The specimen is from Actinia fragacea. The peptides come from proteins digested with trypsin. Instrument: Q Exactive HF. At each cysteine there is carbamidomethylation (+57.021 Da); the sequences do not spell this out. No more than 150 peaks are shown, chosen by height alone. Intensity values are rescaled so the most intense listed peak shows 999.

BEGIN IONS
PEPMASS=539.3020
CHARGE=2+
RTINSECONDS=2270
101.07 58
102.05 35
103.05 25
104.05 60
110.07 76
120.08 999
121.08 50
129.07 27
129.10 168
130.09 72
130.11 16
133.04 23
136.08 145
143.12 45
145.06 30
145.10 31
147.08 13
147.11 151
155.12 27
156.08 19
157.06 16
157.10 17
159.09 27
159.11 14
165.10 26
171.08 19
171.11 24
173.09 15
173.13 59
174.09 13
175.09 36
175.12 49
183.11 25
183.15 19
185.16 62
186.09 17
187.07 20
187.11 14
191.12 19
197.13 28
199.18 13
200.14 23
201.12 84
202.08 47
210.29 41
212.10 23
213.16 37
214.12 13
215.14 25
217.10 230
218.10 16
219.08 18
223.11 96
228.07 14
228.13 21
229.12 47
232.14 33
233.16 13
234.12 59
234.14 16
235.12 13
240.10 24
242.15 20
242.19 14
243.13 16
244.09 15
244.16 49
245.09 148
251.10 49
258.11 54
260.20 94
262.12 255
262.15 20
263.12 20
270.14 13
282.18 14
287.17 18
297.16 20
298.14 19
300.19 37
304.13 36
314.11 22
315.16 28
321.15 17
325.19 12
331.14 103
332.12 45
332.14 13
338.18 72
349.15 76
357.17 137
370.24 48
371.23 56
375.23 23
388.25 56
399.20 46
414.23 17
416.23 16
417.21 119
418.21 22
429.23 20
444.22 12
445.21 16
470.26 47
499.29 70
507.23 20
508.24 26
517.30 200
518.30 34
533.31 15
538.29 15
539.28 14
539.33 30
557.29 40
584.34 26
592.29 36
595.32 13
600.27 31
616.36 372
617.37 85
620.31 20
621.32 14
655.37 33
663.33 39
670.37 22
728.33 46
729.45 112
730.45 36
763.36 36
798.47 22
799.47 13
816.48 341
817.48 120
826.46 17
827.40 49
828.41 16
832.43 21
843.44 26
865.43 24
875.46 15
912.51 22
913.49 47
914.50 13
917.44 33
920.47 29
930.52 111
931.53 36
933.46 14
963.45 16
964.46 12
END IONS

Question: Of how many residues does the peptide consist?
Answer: The peptide is 9 residues long.

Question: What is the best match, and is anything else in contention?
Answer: FNSLVEQIK
Assignment confidence: 99%
Also possible: none in contention

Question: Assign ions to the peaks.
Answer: 101.07 Imm-Q; 102.05 Imm-E; 120.08 Imm-F; 121.08 Imm-F iso1; 129.10 y_1-H2O+; 130.09 y_1-NH3+; 130.11 y_1-H2O+ iso1; 147.11 y_1+; 173.13 internal-SL-CO; 174.09 internal-NS-CO; 183.11 internal-SL-H2O; 185.16 internal-LV-CO; 201.12 internal-SL; 202.08 internal-NS; 213.16 internal-LV; 229.12 internal-VE; 234.12 a_2+; 240.10 internal-EQ-H2O; 242.15 internal-QI; 242.19 y_2-H2O+; 245.09 b_2-NH3+; 258.11 internal-EQ; 260.20 y_2+; 262.12 b_2+; 263.12 b_2+ iso1; 282.18 internal-SLV-H2O; 297.16 internal-NSL-H2O; 300.19 internal-SLV; 315.16 internal-NSL; 321.15 a_3+; 331.14 b_3-H2O+; 332.12 b_3-NH3+; 332.14 b_3-H2O+ iso1; 349.15 b_3+; 357.17 internal-VEQ; 370.24 y_3-H2O+; 371.23 y_3-NH3+; 388.25 y_3+; 414.23 internal-NSLV; 429.23 internal-SLVE; 444.22 b_4-H2O+; 445.21 b_4-NH3+; 470.26 internal-LVEQ; 499.29 y_4-H2O+; 517.30 y_4+; 518.30 y_4+ iso1; 616.36 y_5+; 617.37 y_5+ iso1; 729.45 y_6+; 730.45 y_6+ iso1; 798.47 y_7-H2O+; 799.47 y_7-H2O+ iso1; 816.48 y_7+; 817.48 y_7+ iso1; 912.51 y_8-H2O+; 913.49 y_8-NH3+; 914.50 y_8-NH3+ iso1; 930.52 y_8+; 931.53 y_8+ iso1

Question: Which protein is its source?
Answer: LOW QUALITY PROTEIN: dynein heavy chain 8, axonemal-like (LOC116303772, A0A6P8ISM8, Actinia tenebrosa), residues 254 to 262.

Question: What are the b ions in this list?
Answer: b2 and b3.

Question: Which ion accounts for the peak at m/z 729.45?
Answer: The signal at m/z 729.45 corresponds to y_6+, namely the last 6 residues (LVEQIK), charge 1+.

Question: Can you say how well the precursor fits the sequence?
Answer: The calculated m/z is 539.3006, so the error is +2.6 ppm.